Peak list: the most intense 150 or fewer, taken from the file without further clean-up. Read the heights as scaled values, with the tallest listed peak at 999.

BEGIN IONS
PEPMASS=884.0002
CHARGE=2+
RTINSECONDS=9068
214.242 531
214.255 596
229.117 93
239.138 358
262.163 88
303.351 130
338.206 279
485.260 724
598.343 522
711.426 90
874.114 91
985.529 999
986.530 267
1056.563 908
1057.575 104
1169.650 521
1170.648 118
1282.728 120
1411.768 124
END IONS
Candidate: (ac)-LTVELIAPIALEEGTR - low
Annotation: 985.529 (y9); 1056.563 (y10); 1169.650 (y11); 1282.728 (y12); 1411.768 (y13); 485.260 (b4); 598.343 (b5); 711.426 (b6); 239.138 (b2-H2O); 338.206 (b3-H2O); 229.117 (VE internal); 986.530 (y9 isotope); 1057.575 (y10 isotope); 1170.648 (y11 isotope)

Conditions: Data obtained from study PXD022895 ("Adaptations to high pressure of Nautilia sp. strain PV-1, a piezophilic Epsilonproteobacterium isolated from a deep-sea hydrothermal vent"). Source organism: Nautilia sp. PV-1. Recorded for this sample: strain: PV-1; material: cells; genome: NZ_CP026530. The digest was prepared with trypsin. These spectra were measured on Q Exactive HF.